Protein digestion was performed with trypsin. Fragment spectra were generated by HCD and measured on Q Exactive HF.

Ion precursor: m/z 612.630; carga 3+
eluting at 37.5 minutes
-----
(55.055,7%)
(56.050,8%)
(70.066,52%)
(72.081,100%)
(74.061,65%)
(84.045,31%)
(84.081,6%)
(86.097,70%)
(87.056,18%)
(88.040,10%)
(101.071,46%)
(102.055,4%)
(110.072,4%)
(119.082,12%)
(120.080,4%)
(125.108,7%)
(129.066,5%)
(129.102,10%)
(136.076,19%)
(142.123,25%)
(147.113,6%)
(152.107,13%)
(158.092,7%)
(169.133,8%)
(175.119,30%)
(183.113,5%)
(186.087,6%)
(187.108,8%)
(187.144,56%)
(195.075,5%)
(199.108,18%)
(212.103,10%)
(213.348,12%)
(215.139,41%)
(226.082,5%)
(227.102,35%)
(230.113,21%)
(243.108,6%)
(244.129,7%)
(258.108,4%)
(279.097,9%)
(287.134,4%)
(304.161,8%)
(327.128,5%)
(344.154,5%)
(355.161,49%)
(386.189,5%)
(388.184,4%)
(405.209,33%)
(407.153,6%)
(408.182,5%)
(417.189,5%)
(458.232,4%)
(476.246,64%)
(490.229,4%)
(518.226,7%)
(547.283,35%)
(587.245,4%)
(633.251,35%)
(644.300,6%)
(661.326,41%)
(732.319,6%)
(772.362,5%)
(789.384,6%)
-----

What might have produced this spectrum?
{"LTPEQYDVTQNAATER": "firm"}

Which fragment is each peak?
70.066 Imm-P, 72.081 Imm-V, 74.061 Imm-T, 84.045 Imm-E-H2O, 86.097 Imm-L/I, 87.056 Imm-N, 88.040 Imm-D, 101.071 Imm-Q, 102.055 Imm-E, 136.076 Imm-Y, 158.092 y1-NH3+, 175.119 y1+, 186.087 int. NA, 187.144 a2+, 199.108 int. TP, 215.139 b2+, 227.102 int. PE, 230.113 y4-NH3++, 243.108 int. QN, 244.129 int. AAT, 258.108 int. EQ, 279.097 int. YD, 287.134 y2-NH3+, 304.161 y2+, 344.154 int. TQN, 355.161 int. PEQ, 386.189 y7-H2O++, 388.184 y3-NH3+, 405.209 y3+, 407.153 int. QYD, 458.232 y4-H2O+, 476.246 y4+, 518.226 int. PEQY, 547.283 y5+, 633.251 int. PEQYD, 644.300 y6-NH3+, 661.326 y6+, 732.319 int. PEQYDV, 772.362 y7-NH3+, 789.384 y7+

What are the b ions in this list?
b2.

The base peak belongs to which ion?
The ion at m/z 72.081 is Imm-V, corresponding to the immonium ion of valine.